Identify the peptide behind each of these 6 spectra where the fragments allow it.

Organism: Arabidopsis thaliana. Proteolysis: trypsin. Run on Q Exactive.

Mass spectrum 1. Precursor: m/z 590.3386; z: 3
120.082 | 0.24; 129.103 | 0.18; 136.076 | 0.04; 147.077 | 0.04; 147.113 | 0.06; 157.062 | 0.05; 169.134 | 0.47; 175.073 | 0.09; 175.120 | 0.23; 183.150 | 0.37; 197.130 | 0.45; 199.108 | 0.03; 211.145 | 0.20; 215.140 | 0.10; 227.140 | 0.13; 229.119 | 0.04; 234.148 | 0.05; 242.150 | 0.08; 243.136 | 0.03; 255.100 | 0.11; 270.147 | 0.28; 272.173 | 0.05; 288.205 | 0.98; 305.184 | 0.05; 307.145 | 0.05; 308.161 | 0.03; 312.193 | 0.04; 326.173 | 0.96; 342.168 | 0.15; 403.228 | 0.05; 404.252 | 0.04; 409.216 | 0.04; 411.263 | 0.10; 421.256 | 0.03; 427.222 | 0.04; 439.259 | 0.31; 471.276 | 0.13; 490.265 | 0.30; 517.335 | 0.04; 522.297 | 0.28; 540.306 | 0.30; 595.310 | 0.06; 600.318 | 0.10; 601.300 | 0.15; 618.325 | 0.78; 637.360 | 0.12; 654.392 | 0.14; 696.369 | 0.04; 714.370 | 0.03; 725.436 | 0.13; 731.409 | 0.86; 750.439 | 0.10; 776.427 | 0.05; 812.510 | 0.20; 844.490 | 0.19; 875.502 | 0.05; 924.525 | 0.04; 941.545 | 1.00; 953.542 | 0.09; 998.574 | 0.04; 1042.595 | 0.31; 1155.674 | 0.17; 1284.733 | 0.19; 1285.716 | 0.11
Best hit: SSIPVEITPIIQSDLR as its M+1 isotope (confidence 0.99)
Mods: none; Elemental formula: C78H134N20O26; Theoretical neutral mass: 1766.9778 Da
Fragment ions:
120.082 | 0.24 <?>; 129.103 | 0.18 <?>; 136.076 | 0.04 <?>; 147.077 | 0.04 <a2>; 147.113 | 0.06 <?>; 157.062 | 0.05 <b2-18>; 169.134 | 0.47 <internal-PV-28>; 175.073 | 0.09 <b2>; 175.120 | 0.23 <y1>; 183.150 | 0.37 <internal-IP-28>; 197.130 | 0.45 <internal-PV>; 199.108 | 0.03 <internal-TP>; 211.145 | 0.20 <internal-IP>; 215.140 | 0.10 <internal-IT>; 227.140 | 0.13 <?>; 229.119 | 0.04 <internal-VE>; 234.148 | 0.05 <?>; 242.150 | 0.08 <internal-IQ>; 243.136 | 0.03 <internal-EI>; 255.100 | 0.11 <?>; 270.147 | 0.28 <b3-18>; 272.173 | 0.05 <?>; 288.205 | 0.98 <y2>; 305.184 | 0.05 <?>; 307.145 | 0.05 <?>; 308.161 | 0.03 <internal-PVE-18>; 312.193 | 0.04 <internal-ITP>; 326.173 | 0.96 <internal-PVE>; 342.168 | 0.15 <?>; 403.228 | 0.05 <y3>; 404.252 | 0.04 <?>; 409.216 | 0.04 <?>; 411.263 | 0.10 <?>; 421.256 | 0.03 <?>; 427.222 | 0.04 <?>; 439.259 | 0.31 <internal-IPVE>; 471.276 | 0.13 <y8^2>; 490.265 | 0.30 <y4>; 517.335 | 0.04 <?>; 522.297 | 0.28 <?>; 540.306 | 0.30 <internal-PVEIT>; 595.310 | 0.06 <b6-18>; 600.318 | 0.10 <y5-18>; 601.300 | 0.15 <y5-17>; 618.325 | 0.78 <y5>; 637.360 | 0.12 <internal-PVEITP>; 654.392 | 0.14 <?>; 696.369 | 0.04 <?>; 714.370 | 0.03 <?>; 725.436 | 0.13 <?>; 731.409 | 0.86 <y6>; 750.439 | 0.10 <?>; 776.427 | 0.05 <?>; 812.510 | 0.20 <?>; 844.490 | 0.19 <y7>; 875.502 | 0.05 <?>; 924.525 | 0.04 <y8-17>; 941.545 | 1.00 <y8>; 953.542 | 0.09 <?>; 998.574 | 0.04 <?>; 1042.595 | 0.31 <y9>; 1155.674 | 0.17 <y10>; 1284.733 | 0.19 <y11>; 1285.716 | 0.11 <?>

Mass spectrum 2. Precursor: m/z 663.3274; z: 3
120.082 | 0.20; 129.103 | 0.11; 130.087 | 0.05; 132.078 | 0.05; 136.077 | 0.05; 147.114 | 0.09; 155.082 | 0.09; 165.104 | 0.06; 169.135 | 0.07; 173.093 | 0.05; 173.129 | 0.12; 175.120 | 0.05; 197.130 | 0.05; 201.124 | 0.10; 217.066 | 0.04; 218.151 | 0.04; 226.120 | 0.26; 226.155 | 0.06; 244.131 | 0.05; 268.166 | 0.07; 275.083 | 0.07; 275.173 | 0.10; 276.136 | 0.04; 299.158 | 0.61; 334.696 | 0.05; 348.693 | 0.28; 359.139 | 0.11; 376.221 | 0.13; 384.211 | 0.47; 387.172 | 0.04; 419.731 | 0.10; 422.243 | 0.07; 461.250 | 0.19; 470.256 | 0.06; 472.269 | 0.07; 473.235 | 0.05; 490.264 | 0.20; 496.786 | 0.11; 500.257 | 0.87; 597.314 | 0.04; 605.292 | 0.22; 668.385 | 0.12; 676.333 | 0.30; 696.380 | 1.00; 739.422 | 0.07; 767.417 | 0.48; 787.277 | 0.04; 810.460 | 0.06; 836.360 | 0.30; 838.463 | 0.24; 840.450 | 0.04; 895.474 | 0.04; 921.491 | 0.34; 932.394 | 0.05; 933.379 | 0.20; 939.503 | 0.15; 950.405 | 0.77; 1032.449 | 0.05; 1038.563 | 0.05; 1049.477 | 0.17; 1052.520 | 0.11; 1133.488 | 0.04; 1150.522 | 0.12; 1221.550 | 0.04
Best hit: M(ox)S(-h2o)LGLPVAATVNC(cam)ADNTGAK (confidence 0.85); or anything else (confidence 0.15)
Mods: oxidation on M1, dehydration on S2 and carbamidomethylation on C13; Elemental formula: C82H138N24O29S2; Theoretical neutral mass: 1986.9503 Da
Fragment ions:
120.082 | 0.20 <?>; 129.103 | 0.11 <y1-18>; 130.087 | 0.05 <y1-17>; 132.078 | 0.05 <?>; 136.077 | 0.05 <?>; 147.114 | 0.09 <y1>; 155.082 | 0.09 <internal-AT-18>; 165.104 | 0.06 <?>; 169.135 | 0.07 <internal-PV-28>; 173.093 | 0.05 <internal-AT>; 173.129 | 0.12 <?>; 175.120 | 0.05 <?>; 197.130 | 0.05 <internal-PV>; 201.124 | 0.10 <y2-17>; 217.066 | 0.04 <b2>; 218.151 | 0.04 <y2>; 226.120 | 0.26 <internal-AAT-18>; 226.155 | 0.06 <?>; 244.131 | 0.05 <internal-AAT>; 268.166 | 0.07 <internal-GLP>; 275.083 | 0.07 <internal-NC(cam)>; 275.173 | 0.10 <y3>; 276.136 | 0.04 <?>; 299.158 | 0.61 <?>; 334.696 | 0.05 <?>; 348.693 | 0.28 <?>; 359.139 | 0.11 <?>; 376.221 | 0.13 <y4>; 384.211 | 0.47 <?>; 387.172 | 0.04 <b4>; 419.731 | 0.10 <?>; 422.243 | 0.07 <?>; 461.250 | 0.19 <?>; 470.256 | 0.06 <?>; 472.269 | 0.07 <?>; 473.235 | 0.05 <y5-17>; 490.264 | 0.20 <y5>; 496.786 | 0.11 <?>; 500.257 | 0.87 <b5>; 597.314 | 0.04 <b6>; 605.292 | 0.22 <y6>; 668.385 | 0.12 <a7>; 676.333 | 0.30 <y7>; 696.380 | 1.00 <b7>; 739.422 | 0.07 <a8>; 767.417 | 0.48 <b8>; 787.277 | 0.04 <?>; 810.460 | 0.06 <?>; 836.360 | 0.30 <y8>; 838.463 | 0.24 <?>; 840.450 | 0.04 <?>; 895.474 | 0.04 <?>; 921.491 | 0.34 <b10-18>; 932.394 | 0.05 <y9-18>; 933.379 | 0.20 <y9-17>; 939.503 | 0.15 <b10>; 950.405 | 0.77 <y9>; 1032.449 | 0.05 <y10-17>; 1038.563 | 0.05 <b11>; 1049.477 | 0.17 <y10>; 1052.520 | 0.11 <?>; 1133.488 | 0.04 <y11-17>; 1150.522 | 0.12 <y11>; 1221.550 | 0.04 <y12>

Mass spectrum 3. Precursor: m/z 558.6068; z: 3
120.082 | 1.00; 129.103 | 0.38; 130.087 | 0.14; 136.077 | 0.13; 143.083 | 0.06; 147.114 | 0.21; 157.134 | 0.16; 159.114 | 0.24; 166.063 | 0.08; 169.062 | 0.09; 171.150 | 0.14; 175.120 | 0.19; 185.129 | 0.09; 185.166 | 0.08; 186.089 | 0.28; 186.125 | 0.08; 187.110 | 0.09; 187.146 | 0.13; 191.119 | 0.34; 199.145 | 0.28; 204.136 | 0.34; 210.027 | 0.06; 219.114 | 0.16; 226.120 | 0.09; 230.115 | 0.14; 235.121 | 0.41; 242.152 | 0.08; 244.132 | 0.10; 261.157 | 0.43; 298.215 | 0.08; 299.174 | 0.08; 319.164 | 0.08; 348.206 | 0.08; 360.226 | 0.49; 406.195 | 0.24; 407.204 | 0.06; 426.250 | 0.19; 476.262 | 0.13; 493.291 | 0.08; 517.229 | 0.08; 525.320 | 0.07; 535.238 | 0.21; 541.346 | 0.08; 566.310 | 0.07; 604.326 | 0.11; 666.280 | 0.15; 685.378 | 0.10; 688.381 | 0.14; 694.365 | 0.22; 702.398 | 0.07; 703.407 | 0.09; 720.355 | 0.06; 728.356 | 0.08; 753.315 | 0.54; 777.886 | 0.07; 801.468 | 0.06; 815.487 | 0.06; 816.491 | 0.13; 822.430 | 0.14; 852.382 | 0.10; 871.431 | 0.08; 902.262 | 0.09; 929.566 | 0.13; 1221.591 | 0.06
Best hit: FAPHIQQVSMESN(deam)GK (confidence 0.99)
Mods: deamidation on N13; Elemental formula: C72H112N20O24S; Theoretical neutral mass: 1672.7879 Da
Fragment ions:
120.082 | 1.00 <immonium F>; 129.103 | 0.38 <y1-18>; 130.087 | 0.14 <y1-17>; 136.077 | 0.13 <?>; 143.083 | 0.06 <?>; 147.114 | 0.21 <y1>; 157.134 | 0.16 <?>; 159.114 | 0.24 <?>; 166.063 | 0.08 <?>; 169.062 | 0.09 <?>; 171.150 | 0.14 <?>; 175.120 | 0.19 <?>; 185.129 | 0.09 <?>; 185.166 | 0.08 <?>; 186.089 | 0.28 <?>; 186.125 | 0.08 <y2-18>; 187.110 | 0.09 <y2-17>; 187.146 | 0.13 <?>; 191.119 | 0.34 <a2>; 199.145 | 0.28 <?>; 204.136 | 0.34 <y2>; 210.027 | 0.06 <?>; 219.114 | 0.16 <b2>; 226.120 | 0.09 <?>; 230.115 | 0.14 <?>; 235.121 | 0.41 <internal-PH>; 242.152 | 0.08 <internal-IQ>; 244.132 | 0.10 <?>; 261.157 | 0.43 <?>; 298.215 | 0.08 <?>; 299.174 | 0.08 <?>; 319.164 | 0.08 <y3>; 348.206 | 0.08 <internal-PHI>; 360.226 | 0.49 <?>; 406.195 | 0.24 <y4>; 407.204 | 0.06 <?>; 426.250 | 0.19 <?>; 476.262 | 0.13 <internal-PHIQ>; 493.291 | 0.08 <?>; 517.229 | 0.08 <y5-18>; 525.320 | 0.07 <?>; 535.238 | 0.21 <y5>; 541.346 | 0.08 <?>; 566.310 | 0.07 <b5>; 604.326 | 0.11 <internal-PHIQQ>; 666.280 | 0.15 <y6>; 685.378 | 0.10 <?>; 688.381 | 0.14 <?>; 694.365 | 0.22 <b6>; 702.398 | 0.07 <?>; 703.407 | 0.09 <?>; 720.355 | 0.06 <?>; 728.356 | 0.08 <y13^2>; 753.315 | 0.54 <y7>; 777.886 | 0.07 <?>; 801.468 | 0.06 <?>; 815.487 | 0.06 <?>; 816.491 | 0.13 <?>; 822.430 | 0.14 <b7>; 852.382 | 0.10 <y8>; 871.431 | 0.08 <?>; 902.262 | 0.09 <?>; 929.566 | 0.13 <?>; 1221.591 | 0.06 <y11>

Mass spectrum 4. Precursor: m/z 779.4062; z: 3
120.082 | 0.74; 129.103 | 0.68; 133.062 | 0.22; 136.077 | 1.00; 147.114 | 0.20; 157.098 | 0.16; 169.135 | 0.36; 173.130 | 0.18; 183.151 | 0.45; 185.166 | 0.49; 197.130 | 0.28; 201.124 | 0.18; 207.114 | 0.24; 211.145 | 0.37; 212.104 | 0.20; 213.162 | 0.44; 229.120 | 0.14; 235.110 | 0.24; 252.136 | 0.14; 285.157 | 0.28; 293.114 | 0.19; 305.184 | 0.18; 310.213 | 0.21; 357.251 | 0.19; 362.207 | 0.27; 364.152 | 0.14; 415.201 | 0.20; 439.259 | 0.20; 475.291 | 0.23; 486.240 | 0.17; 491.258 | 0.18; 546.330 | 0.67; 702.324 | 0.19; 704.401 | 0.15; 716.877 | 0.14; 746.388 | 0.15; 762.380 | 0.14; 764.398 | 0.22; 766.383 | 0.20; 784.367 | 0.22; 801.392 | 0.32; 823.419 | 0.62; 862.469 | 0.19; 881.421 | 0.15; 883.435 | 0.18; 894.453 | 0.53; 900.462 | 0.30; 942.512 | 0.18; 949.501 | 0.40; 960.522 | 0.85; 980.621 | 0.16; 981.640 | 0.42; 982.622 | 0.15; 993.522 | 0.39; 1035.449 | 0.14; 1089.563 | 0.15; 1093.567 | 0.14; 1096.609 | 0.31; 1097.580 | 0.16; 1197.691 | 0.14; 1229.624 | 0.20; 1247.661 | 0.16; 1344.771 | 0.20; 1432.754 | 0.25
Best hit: VTNWSNVVIAYEPVW(diox)AIGTGK (confidence 0.90)
Mods: dioxidation on W15; Elemental formula: C108H162N26O32; Theoretical neutral mass: 2335.1848 Da; From protein: Triosephosphate isomerase, cytosolic (CTIMC, P48491)
Fragment ions:
120.082 | 0.74 <?>; 129.103 | 0.68 <y1-18>; 133.062 | 0.22 <?>; 136.077 | 1.00 <immonium Y>; 147.114 | 0.20 <y1>; 157.098 | 0.16 <?>; 169.135 | 0.36 <?>; 173.130 | 0.18 <a2>; 183.151 | 0.45 <?>; 185.166 | 0.49 <?>; 197.130 | 0.28 <?>; 201.124 | 0.18 <b2>; 207.114 | 0.24 <?>; 211.145 | 0.37 <?>; 212.104 | 0.20 <?>; 213.162 | 0.44 <?>; 229.120 | 0.14 <?>; 235.110 | 0.24 <?>; 252.136 | 0.14 <?>; 285.157 | 0.28 <?>; 293.114 | 0.19 <?>; 305.184 | 0.18 <y3>; 310.213 | 0.21 <?>; 357.251 | 0.19 <?>; 362.207 | 0.27 <y4>; 364.152 | 0.14 <internal-AYE>; 415.201 | 0.20 <internal-PVW(diox)>; 439.259 | 0.20 <?>; 475.291 | 0.23 <y5>; 486.240 | 0.17 <internal-PVW(diox)A>; 491.258 | 0.18 <?>; 546.330 | 0.67 <y6>; 702.324 | 0.19 <b6>; 704.401 | 0.15 <?>; 716.877 | 0.14 <?>; 746.388 | 0.15 <y7-18>; 762.380 | 0.14 <?>; 764.398 | 0.22 <y7>; 766.383 | 0.20 <?>; 784.367 | 0.22 <b7-17>; 801.392 | 0.32 <b7>; 823.419 | 0.62 <?>; 862.469 | 0.19 <?>; 881.421 | 0.15 <?>; 883.435 | 0.18 <b8-17>; 894.453 | 0.53 <?>; 900.462 | 0.30 <b8>; 942.512 | 0.18 <y9-18>; 949.501 | 0.40 <?>; 960.522 | 0.85 <y9>; 980.621 | 0.16 <?>; 981.640 | 0.42 <?>; 982.622 | 0.15 <?>; 993.522 | 0.39 <?>; 1035.449 | 0.14 <?>; 1089.563 | 0.15 <y10>; 1093.567 | 0.14 <?>; 1096.609 | 0.31 <?>; 1097.580 | 0.16 <?>; 1197.691 | 0.14 <?>; 1229.624 | 0.20 <?>; 1247.661 | 0.16 <b11>; 1344.771 | 0.20 <?>; 1432.754 | 0.25 <?>

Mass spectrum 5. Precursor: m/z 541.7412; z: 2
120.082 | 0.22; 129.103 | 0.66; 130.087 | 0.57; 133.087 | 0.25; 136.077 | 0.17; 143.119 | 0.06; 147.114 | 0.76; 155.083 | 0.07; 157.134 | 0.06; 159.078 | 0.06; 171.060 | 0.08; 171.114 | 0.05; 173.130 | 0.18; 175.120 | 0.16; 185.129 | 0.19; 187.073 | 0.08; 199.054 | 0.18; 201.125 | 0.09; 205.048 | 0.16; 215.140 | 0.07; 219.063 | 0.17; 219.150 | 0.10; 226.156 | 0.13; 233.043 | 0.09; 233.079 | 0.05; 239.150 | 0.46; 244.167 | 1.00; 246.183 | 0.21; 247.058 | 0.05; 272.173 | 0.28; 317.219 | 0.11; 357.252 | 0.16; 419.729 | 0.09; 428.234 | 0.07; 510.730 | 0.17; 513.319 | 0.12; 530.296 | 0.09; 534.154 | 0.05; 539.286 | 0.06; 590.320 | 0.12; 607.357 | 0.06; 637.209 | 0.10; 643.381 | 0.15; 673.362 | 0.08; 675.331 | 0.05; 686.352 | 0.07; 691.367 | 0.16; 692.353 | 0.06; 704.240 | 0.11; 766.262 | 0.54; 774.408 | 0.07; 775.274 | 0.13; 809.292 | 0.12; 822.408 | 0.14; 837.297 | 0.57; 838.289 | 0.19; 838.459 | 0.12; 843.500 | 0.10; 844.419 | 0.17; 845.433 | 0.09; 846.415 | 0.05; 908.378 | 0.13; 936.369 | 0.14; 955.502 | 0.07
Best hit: no reliable match

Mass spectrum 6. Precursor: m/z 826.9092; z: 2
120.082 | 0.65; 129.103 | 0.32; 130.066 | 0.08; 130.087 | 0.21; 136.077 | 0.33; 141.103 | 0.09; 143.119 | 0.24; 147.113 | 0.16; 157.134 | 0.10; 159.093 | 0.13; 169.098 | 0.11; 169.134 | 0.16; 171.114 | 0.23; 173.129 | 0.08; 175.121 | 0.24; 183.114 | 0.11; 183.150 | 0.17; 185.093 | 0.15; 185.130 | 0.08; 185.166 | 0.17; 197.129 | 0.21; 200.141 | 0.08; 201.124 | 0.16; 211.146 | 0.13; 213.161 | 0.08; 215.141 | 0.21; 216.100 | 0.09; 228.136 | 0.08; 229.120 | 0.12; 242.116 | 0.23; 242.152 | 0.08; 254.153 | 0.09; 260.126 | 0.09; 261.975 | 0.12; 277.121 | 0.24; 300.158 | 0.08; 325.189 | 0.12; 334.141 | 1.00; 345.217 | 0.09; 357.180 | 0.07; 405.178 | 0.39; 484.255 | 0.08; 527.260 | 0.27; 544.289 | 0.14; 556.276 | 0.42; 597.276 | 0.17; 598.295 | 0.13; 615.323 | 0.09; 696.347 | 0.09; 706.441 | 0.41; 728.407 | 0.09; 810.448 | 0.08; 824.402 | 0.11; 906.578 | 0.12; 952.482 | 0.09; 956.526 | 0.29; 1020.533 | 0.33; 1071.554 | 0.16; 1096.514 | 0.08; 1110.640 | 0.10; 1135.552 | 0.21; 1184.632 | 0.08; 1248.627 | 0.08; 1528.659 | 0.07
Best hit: (fo)-TFGALDPVQVTM(ox)MAK (confidence 0.55); or (fo)-TFGALDPVQVTMM(ox)AK (confidence 0.35)
Fragment ions under the best match:
120.082 | 0.65 <immonium F>; 129.103 | 0.32 <y1-18>; 130.066 | 0.08 <?>; 130.087 | 0.21 <y1-17>; 136.077 | 0.33 <?>; 141.103 | 0.09 <?>; 143.119 | 0.24 <?>; 147.113 | 0.16 <y1>; 157.134 | 0.10 <?>; 159.093 | 0.13 <?>; 169.098 | 0.11 <?>; 169.134 | 0.16 <?>; 171.114 | 0.23 <?>; 173.129 | 0.08 <?>; 175.121 | 0.24 <?>; 183.114 | 0.11 <?>; 183.150 | 0.17 <?>; 185.093 | 0.15 <?>; 185.130 | 0.08 <?>; 185.166 | 0.17 <?>; 197.129 | 0.21 <?>; 200.141 | 0.08 <y2-18>; 201.124 | 0.16 <y2-17>; 211.146 | 0.13 <?>; 213.161 | 0.08 <?>; 215.141 | 0.21 <?>; 216.100 | 0.09 <?>; 228.136 | 0.08 <?>; 229.120 | 0.12 <?>; 242.116 | 0.23 <?>; 242.152 | 0.08 <internal-GAL>; 254.153 | 0.09 <?>; 260.126 | 0.09 <?>; 261.975 | 0.12 <?>; 277.121 | 0.24 <b2>; 300.158 | 0.08 <internal-ALD>; 325.189 | 0.12 <internal-PVQ>; 334.141 | 1.00 <b3>; 345.217 | 0.09 <?>; 357.180 | 0.07 <internal-GALD>; 405.178 | 0.39 <b4>; 484.255 | 0.08 <?>; 527.260 | 0.27 <?>; 544.289 | 0.14 <?>; 556.276 | 0.42 <?>; 597.276 | 0.17 <y5>; 598.295 | 0.13 <?>; 615.323 | 0.09 <?>; 696.347 | 0.09 <y6>; 706.441 | 0.41 <?>; 728.407 | 0.09 <?>; 810.448 | 0.08 <?>; 824.402 | 0.11 <y7>; 906.578 | 0.12 <?>; 952.482 | 0.09 <?>; 956.526 | 0.29 <y9-64>; 1020.533 | 0.33 <y9>; 1071.554 | 0.16 <y10-64>; 1096.514 | 0.08 <?>; 1110.640 | 0.10 <?>; 1135.552 | 0.21 <y10>; 1184.632 | 0.08 <y11-64>; 1248.627 | 0.08 <y11>; 1528.659 | 0.07 <?>